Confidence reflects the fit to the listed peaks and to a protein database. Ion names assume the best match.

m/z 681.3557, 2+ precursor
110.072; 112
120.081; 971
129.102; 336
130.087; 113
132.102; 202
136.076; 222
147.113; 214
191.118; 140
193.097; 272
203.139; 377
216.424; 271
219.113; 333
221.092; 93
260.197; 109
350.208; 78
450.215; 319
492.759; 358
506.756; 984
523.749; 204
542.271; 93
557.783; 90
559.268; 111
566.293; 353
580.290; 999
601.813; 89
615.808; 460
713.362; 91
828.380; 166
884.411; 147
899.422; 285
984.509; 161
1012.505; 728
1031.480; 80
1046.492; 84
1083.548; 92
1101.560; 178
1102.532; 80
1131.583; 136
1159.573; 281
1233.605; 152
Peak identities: 132.10 = y1; 203.14 = y2; 350.21 = y3; 1233.61 = y11; 713.36 = b6; 828.38 = b7; 899.42 = b8; 450.22 = b8²⁺; 1012.51 = b9; 506.76 = b9²⁺; 1159.57 = b10; 580.29 = b10²⁺; 615.81 = b11²⁺; 984.51 = a9; 1131.58 = a10; 191.12 = internal FA-CO; 219.11 = internal FA; 120.08 = imm. F
Matches: {"KPERSDDALFAL": "99%"}
Elemental formula: C60H96N16O20
Monoisotopic mass: 1360.6987 Da
Share of listed intensity explained: 65%
Bond coverage: 7 of 11
Protein: TOM1-like protein 2 (Tom1l2, Q5SRX1)
Location: 496-507
Species: Mus musculus
Observed mass: 1360.697 Da
Residues whose order the peaks leave open: P2-D6

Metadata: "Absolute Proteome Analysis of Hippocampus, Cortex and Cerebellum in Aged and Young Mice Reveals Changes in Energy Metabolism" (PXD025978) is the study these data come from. Species of origin: Mus musculus. The sample: strain: C57BL/10J; extract: SDS lysate, MED FASP LysC and trypsin digest. The sample was digested using trypsin. Measured on Q Exactive HF (HCD).